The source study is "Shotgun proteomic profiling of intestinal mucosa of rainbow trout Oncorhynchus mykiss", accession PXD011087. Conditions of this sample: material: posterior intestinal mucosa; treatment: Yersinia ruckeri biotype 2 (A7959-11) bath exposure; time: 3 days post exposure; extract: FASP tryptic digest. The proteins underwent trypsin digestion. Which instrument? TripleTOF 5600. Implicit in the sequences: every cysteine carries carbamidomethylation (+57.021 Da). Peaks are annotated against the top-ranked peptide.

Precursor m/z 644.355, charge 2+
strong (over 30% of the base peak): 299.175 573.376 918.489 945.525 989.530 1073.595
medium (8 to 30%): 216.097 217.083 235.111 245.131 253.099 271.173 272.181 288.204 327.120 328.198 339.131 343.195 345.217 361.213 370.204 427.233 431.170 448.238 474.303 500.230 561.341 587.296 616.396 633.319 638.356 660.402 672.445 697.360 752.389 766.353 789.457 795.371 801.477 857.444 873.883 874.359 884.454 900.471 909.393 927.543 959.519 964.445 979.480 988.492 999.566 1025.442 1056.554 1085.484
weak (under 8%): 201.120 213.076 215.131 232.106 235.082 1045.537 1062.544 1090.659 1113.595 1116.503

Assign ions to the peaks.
989.530 -> y_9; 918.489 -> y_8; 299.175 -> b_4; 789.457 -> y_7; 660.402 -> y_6; 361.213 -> y_3; 561.341 -> y_5; 370.204 -> b_5; 900.471 -> y_8-H2O; 1113.595 -> b_12

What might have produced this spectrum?
AGAVAEEVISSVR
Posterior probability: 90%
Alternatives: none in contention

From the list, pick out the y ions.
y3, y5, y6, y7, y8 and y9.

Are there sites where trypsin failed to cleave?
None were missed.

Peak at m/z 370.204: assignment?
m/z 370.204 is b_5: the first 5 residues (AGAVA), charge 1+.